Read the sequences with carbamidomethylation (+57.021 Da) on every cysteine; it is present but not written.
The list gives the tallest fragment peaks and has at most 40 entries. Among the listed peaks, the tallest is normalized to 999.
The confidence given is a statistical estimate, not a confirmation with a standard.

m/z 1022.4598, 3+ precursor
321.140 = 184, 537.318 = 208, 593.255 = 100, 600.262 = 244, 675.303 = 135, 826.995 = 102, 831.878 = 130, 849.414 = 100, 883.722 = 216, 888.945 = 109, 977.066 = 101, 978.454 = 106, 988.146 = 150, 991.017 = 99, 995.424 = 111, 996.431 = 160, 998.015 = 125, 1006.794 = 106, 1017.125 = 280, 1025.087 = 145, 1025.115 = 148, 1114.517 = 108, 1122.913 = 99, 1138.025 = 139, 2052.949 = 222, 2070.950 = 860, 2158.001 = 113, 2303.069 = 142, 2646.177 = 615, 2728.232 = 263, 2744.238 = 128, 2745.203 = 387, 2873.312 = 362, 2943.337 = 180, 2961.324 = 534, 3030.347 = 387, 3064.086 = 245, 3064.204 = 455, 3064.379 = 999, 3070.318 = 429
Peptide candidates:
* DIENQYETQITQIEHEVSSSGQEVQSS (confidence 80%)
* something unlisted (confidence 20%)
Measured neutral mass: 3064.358 Da
Assignments:
2070.950 b17
2646.177 b23
2745.203 b24
2873.312 b25
2728.232 b24-NH3
600.262 b5
2052.949 b17-H2O
321.140 y3
2943.337 b26-NH3
2303.069 y21
2158.001 b18
995.424 y10
1114.517 b19-NH3++

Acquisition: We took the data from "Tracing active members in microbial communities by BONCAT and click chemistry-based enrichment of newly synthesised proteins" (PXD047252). The study covers Saccharomyces cerevisiae and Escherichia coli str. K-12 substr. W3110. Sample conditions: extract: newly synthesised protein eluate (amino acid-blocked streptavidin beads). For digestion, trypsin was used. Instrument: Bruker Daltonics timsTOF series.